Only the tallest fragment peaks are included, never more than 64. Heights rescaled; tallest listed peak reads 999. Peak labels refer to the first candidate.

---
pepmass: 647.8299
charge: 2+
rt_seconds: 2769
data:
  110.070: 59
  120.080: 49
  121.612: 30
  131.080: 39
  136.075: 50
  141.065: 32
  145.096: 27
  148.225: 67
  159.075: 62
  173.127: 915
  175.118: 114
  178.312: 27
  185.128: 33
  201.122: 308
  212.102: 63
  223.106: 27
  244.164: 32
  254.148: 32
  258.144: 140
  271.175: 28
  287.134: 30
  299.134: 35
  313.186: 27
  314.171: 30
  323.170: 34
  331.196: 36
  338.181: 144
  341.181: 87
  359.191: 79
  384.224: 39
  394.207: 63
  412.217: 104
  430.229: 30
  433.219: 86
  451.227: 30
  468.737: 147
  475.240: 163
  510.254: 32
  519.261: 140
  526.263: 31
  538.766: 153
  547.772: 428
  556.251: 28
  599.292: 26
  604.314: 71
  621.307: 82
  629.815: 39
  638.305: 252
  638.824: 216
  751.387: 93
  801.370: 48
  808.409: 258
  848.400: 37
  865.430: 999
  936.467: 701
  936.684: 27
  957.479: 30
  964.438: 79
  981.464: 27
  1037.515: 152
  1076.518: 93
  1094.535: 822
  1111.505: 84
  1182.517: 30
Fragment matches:
y7 865.430
a2 173.127
y10 1094.535
y8 936.467
y10++ 547.772
b2 201.122
y6 808.409
y4 638.305
prec-H2O++ 638.824
y3 475.240
y10-H2O++ 538.766
y9 1037.515
y8++ 468.737
y2 338.181
y9++ 519.261
b3 258.144
y1 175.118
b5-H2O 412.217
y10-H2O 1076.518
y5 751.387
b4-H2O 341.181
y7++ 433.219
b4 359.191
y11++ 604.314
int. GT 159.075
H immonium 110.070
Y immonium 136.075
int. GT-CO 131.080
y7-NH3 848.400
a4 331.196
y9-H2O++ 510.254
int. GT-H2O 141.065
b7-H2O 526.263
b5 430.229
int. GTAG 287.134
b10 957.479
Hits:
  SLGTAGGLYHYR (confidence 99%)
Mods: none | Molecular formula: C58H87N17O17 | Precursor mass error: -1.0 ppm | Share of listed intensity explained: 86% | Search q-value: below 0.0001 | Precursor neutral mass: 1293.645 Da | Peptide ends: one end was not made by the enzyme | Order taken from the database: none

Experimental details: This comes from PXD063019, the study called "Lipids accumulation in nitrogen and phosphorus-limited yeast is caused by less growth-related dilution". The study covers Yarrowia lipolytica and Rhodotorula toruloides. Experimental condition: strain: IFO0880; material: cells; method: label-free data-dependent acquisition, Orbitrap Fusion Lumos. The proteins underwent trypsin digestion. Dissociation method: HCD.